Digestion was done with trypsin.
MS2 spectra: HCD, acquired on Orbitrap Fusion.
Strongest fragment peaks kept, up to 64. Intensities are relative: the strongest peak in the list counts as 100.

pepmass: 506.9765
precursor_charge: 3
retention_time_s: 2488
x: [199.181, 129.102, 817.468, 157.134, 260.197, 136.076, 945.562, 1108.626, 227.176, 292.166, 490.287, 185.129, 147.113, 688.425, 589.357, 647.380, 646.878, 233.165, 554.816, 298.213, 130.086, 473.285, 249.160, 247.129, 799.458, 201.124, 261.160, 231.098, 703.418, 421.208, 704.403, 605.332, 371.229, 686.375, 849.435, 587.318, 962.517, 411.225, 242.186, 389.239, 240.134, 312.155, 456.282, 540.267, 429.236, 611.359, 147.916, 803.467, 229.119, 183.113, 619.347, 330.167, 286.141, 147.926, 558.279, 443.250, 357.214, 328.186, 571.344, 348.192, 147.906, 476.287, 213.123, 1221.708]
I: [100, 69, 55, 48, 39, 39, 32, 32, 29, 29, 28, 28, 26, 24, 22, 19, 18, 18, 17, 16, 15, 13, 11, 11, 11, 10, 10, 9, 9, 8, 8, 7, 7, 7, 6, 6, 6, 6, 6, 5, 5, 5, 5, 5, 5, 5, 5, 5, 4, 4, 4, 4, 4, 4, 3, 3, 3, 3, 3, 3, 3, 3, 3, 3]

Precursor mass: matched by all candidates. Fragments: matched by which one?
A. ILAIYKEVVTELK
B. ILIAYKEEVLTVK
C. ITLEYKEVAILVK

Option A. Match counts for b and y ions: 17 for A, 10 for B and 2 for C.

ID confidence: high
Assignments: 147.113 = y1, 260.197 = y2, 389.239 = y3, 490.287 = y4, 589.357 = y5, 688.425 = y6, 817.468 = y7, 945.562 = y8, 473.285 = y8^2, 1108.626 = y9, 554.816 = y9^2, 1221.708 = y10, 611.359 = y10^2, 646.878 = y11^2, 703.418 = y12^2, 227.176 = b2, 298.213 = b3, 129.102 = y1-18, 130.086 = y1-17, 242.186 = y2-18, 371.229 = y3-18, 571.344 = y5-18, 799.458 = y7-18, 199.181 = a2, 157.134 = int(LA-28), 183.113 = int(VT-18), 185.129 = int(LA), 201.124 = int(VT), 229.119 = int(EV), 231.098 = int(TE), 292.166 = int(YK), 312.155 = int(VTE-18), 328.186 = int(EVV), 330.167 = int(VTE), 348.192 = int(AIY), 357.214 = int(KEV), 421.208 = int(YKE), 429.236 = int(EVVT), 443.250 = int(VTEL), 456.282 = int(KEVV), 476.287 = int(AIYK), 136.076 = imm. Y, 647.380 = y11^2 13C